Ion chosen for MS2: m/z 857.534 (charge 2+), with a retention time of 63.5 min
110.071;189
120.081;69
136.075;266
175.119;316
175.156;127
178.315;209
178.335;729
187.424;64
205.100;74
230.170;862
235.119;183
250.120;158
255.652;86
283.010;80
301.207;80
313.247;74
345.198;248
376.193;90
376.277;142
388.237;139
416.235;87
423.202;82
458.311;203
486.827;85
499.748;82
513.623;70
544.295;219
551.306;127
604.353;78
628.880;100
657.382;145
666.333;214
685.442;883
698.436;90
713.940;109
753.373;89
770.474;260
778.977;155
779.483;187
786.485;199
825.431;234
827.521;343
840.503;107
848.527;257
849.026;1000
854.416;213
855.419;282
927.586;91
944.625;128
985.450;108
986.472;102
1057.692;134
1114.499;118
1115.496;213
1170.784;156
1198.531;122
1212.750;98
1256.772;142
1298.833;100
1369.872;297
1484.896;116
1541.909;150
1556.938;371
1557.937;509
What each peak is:
175.119  y1
458.311  y4
944.625  y6
1057.692  y7
1170.784  y8
1298.833  y9
685.442  y10^2+
345.198  b1
416.235  b2
544.295  b3
657.382  b4
770.474  b5
1256.772  b7
628.880  b7^2+
1369.872  b8
713.940  b9^2+
927.586  y6-NH3
388.237  a2
848.527  precursor-H2O^2+
849.026  precursor-NH3^2+
230.170  tag ion
Candidate peptides:
1) (tmt)-DAQLIK(tmt)ELGLR - secure
Molecular formula: C71[13C]8H138N18[15N]2O21
Calculated mass: 1713.0554 Da
Bond coverage: 9 of 10
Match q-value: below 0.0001
Organism: Homo sapiens
Neutral mass: 1713.053 Da
Order taken from the database: K6-E7

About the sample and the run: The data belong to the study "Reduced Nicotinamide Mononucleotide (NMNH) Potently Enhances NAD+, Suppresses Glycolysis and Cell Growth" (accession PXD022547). Material from Homo sapiens was analysed. Proteins extracted in 8 M urea, reduced, alkylated, trypsin digested 14 h, TMT sixplex labelled, pooled, desalted, HPLC fractionated; nano-LC-MS/MS on Orbitrap Fusion Lumos in data-dependent acquisition. Experimental condition: material: cultured cells. Proteins were cut into peptides with trypsin. Instrument: Orbitrap Fusion Lumos; fragmentation: HCD.